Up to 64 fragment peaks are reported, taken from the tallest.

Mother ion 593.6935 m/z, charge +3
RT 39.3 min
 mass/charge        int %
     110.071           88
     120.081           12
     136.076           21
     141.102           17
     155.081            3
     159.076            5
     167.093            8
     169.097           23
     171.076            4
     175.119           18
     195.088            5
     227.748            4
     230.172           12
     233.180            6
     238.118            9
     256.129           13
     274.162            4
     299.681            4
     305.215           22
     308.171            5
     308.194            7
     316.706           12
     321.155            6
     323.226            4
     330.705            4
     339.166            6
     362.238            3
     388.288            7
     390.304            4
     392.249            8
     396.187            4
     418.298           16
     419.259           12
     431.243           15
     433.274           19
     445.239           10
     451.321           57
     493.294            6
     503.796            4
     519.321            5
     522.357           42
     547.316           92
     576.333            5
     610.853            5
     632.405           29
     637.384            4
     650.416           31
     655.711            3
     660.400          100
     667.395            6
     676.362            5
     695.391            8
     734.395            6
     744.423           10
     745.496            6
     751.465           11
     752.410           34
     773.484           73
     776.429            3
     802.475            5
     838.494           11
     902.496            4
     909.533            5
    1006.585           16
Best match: (+304.21)-QNIIPASTGAAK(+304.21) [confident]
Chemical formula: C66[13C]14H137N17[15N]4O23
Calculated mass: 1778.0547 Da
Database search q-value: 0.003
Cleavage: one end was not made by the enzyme
What each peak is: 660.400 (b_3); 547.316 (b_2); 773.484 (b_4); 451.321 (y_1); 522.357 (y_2); 650.416 (y_4); 632.405 (a_3); 169.097 (int. PA); 305.215 (intact tag); 433.274 (b_1); 141.102 (int. PA-CO); 1006.585 (y_8); 256.129 (int. PAS); 838.494 (y_6); 751.465 (y_5); 238.118 (int. PAS-H2O); 519.321 (a_2); 159.076 (int. AS); 909.533 (y_7); 503.796 (y_8++)

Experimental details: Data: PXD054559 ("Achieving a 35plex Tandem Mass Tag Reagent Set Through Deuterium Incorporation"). Taxonomy: Homo sapiens. Sample conditions: material: cells. The peptides come from proteins digested with trypsin. MS2 fragmentation method: HCD.